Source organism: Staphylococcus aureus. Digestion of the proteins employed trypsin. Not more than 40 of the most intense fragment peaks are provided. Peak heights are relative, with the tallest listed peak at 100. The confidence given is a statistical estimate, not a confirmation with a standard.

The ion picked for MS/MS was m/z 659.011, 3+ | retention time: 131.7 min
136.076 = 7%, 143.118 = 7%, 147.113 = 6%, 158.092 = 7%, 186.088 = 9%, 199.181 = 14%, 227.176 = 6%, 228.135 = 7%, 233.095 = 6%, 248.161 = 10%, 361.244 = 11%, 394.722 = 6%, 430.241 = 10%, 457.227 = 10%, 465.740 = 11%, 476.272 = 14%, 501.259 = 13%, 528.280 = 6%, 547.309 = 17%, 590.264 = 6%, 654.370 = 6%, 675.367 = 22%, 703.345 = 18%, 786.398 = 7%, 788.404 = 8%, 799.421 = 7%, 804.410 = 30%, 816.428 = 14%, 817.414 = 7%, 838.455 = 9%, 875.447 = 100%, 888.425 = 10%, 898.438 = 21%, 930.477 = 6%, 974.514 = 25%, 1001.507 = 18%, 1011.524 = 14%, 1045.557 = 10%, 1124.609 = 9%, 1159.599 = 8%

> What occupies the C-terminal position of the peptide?
Lysine, i.e. K.

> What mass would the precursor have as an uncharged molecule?
With 1.00728 as the proton mass, (m/z − 1.00728) × 3 = 1974.011 Da.

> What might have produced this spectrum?
* MNKTDLINAVAEQADLTK: secure

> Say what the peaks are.
147.113 (y(1)), 248.161 (y(2)), 361.244 (y(3)), 476.272 (y(4)), 547.309 (y(5)), 675.367 (y(6)), 804.410 (y(7)), 875.447 (y(8)), 974.514 (y(9)), 1045.557 (y(10)), 1159.599 (y(11)), 590.264 (b(5)), 703.345 (b(6)), 816.428 (b(7)), 930.477 (b(8)), 465.740 (b(8) 2+), 1001.507 (b(9)), 501.259 (b(9) 2+), 786.398 (y(7)-H2O), 457.227 (b(4)-H2O), 158.092 (internal NA-CO), 186.088 (internal NA), 199.181 (internal LI-CO), 227.176 (internal LI), 228.135 (internal IN)

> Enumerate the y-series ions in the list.
y1, y2, y3, y4, y5, y6, y7, y8, y9, y10 and y11.

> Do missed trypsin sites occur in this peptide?
n = 1; after K3.

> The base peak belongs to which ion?
Peak m/z 875.447 -> y(8): the last 8 residues (AEQADLTK), charge 1+.